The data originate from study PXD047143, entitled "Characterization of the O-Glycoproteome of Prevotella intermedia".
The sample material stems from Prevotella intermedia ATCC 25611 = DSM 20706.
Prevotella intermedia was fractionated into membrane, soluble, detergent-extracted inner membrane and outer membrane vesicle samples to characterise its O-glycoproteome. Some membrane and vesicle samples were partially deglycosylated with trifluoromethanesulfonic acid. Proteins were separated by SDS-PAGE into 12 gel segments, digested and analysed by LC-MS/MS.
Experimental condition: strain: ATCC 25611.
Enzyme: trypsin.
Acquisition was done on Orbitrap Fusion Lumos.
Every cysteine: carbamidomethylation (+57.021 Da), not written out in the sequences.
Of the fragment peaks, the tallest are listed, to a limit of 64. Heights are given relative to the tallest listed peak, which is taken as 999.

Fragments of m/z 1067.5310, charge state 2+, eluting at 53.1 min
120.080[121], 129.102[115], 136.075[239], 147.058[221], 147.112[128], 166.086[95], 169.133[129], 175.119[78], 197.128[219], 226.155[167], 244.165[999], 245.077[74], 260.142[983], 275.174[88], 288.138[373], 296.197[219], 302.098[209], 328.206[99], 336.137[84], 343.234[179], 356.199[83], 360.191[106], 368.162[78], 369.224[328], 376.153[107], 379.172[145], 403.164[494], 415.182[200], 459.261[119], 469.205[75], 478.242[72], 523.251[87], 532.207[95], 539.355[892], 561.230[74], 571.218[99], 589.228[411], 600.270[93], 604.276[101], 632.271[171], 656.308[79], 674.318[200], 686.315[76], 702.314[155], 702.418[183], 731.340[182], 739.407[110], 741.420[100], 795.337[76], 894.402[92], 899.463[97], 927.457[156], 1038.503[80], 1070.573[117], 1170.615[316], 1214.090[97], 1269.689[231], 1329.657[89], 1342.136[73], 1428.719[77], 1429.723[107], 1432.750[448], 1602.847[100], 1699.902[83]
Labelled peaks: 147.112 y(1)+ +K; 244.165 y(2)+ +P; 343.234 y(3)+ +V; 539.355 y(5)+ +PV; 702.418 y(6)+ +Y; 1170.615 y(10)+; 1269.689 y(11)+ +V; 1432.750 y(12)+ +Y; 1602.847 y(14)+ +GI; 288.138 b(2)+ +[Carbamyl]-ML; 403.164 b(3)+ +D; 532.207 b(4)+ +E; 589.228 b(5)+ +G; 702.314 b(6)+ +I; 129.102 y(1)-H2O+; 226.155 y(2)-H2O+; 571.218 b(5)-H2O+; 147.058 a(1)+; 260.142 a(2)+; 561.230 a(5)+; 674.318 a(6)+; 169.133 internal-PV-CO; 197.128 internal-PV; 245.077 internal-DE; 296.197 internal-PVV; 302.098 internal-DEG; 360.191 internal-YPV; 368.162 internal-GFY; 415.182 internal-LDEG; 459.261 internal-YPVV; 469.205 internal-TGFY; 523.251 internal-YYPV; 120.080 imm F; 136.075 imm Y
First choice: [Carbamyl]-MLDEGIYVTGFYYPVVPK
Estimated confidence: 85%
Lower-ranked matches: n/a
Modifications: carbamylation on the N-terminus
Monoisotopic mass: 2133.0493 Da
Share of listed intensity explained: 73%
Bonds covered: 12 of 17
From protein: 2-amino-3-ketobutyrate coenzyme A ligase (kbl, A0A2G9II59)
Location: 342-359
Precursor neutral mass: 2133.047 Da
Residues the ladder does not order: M1-L2, T9-Y12, P14-V15